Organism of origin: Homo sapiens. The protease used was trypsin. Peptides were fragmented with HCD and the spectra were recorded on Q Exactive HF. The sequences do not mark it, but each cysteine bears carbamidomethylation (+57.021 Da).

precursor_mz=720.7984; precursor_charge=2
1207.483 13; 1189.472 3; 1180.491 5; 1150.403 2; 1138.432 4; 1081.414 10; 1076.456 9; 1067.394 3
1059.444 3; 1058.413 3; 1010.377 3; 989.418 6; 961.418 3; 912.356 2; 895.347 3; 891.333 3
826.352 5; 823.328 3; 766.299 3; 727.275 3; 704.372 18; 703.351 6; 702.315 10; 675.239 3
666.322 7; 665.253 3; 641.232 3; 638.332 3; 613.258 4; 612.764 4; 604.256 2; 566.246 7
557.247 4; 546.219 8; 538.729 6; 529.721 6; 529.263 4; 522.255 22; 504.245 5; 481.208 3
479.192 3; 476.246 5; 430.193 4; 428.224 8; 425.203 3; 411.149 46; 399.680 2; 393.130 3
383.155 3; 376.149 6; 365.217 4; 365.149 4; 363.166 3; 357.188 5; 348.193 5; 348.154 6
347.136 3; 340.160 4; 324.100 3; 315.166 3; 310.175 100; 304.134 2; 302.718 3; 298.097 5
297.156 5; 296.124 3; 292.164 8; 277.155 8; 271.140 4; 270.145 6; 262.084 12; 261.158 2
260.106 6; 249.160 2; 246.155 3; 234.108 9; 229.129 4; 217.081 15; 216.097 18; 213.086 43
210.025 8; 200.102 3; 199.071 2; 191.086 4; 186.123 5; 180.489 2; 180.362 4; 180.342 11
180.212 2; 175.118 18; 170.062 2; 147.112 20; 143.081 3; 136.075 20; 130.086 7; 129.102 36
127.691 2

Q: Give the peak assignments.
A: y2 +QS at 234.11, y3 +M at 365.15, b2 +GK at 186.12, b3 +E at 315.17, b4 +D at 430.19, b5 +V at 529.26, b6 +H at 666.32, b7 +C at 826.35, b8 +Y at 989.42, b9 +S at 1076.46, b9++ at 538.73, b10 +M at 1207.48, y2-H2O at 216.10, y2-NH3 at 217.08, y3-H2O at 347.14, b3-H2O at 297.16, b9-H2O++ at 529.72, b10-H2O at 1189.47, a8 at 961.42, Y immonium at 136.08

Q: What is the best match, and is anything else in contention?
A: GKEDVHCYSMQS (almost certain)

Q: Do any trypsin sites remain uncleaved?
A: 1, namely after K2.